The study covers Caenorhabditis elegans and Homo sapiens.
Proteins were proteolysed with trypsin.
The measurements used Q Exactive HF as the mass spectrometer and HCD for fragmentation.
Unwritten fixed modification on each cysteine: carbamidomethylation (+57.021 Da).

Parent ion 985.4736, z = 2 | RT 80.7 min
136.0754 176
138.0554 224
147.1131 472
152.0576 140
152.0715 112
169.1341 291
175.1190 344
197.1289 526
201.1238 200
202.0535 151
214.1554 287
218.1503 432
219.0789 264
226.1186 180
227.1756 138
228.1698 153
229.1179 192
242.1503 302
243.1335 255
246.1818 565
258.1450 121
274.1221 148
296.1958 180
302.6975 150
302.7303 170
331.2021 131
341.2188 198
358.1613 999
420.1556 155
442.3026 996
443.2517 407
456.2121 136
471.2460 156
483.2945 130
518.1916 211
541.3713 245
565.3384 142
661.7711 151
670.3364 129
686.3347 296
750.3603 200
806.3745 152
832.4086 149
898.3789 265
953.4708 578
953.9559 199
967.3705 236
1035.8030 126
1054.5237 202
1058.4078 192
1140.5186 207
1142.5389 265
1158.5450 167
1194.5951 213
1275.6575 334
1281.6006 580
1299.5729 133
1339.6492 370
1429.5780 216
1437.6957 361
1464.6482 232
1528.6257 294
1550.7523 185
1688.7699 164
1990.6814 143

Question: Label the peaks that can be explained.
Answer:
- 147.1131: y1
- 228.1698: y2-H2O
- 243.1335: b2
- 246.1818: y2
- 296.1958: VPV internal
- 358.1613: b3
- 442.3026: y4
- 443.2517: a4
- 471.2460: b4
- 518.1916: EDIC internal
- 541.3713: y5
- 670.3364: y12^2
- 750.3603: y13^2
- 953.4708: p-CH4SO^2
- 1054.5237: y9
- 1339.6492: y12
- 1429.5780: b12
- 1464.6482: b13-CH4SO
- 1528.6257: b13

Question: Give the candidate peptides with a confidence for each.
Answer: LEDICPSTHNM(+15.99)DVPVVK [highly likely]

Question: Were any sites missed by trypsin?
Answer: Zero.

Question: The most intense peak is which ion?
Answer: m/z 358.1613 is identified as b3, representing the first 3 residues (LED), charge 1+.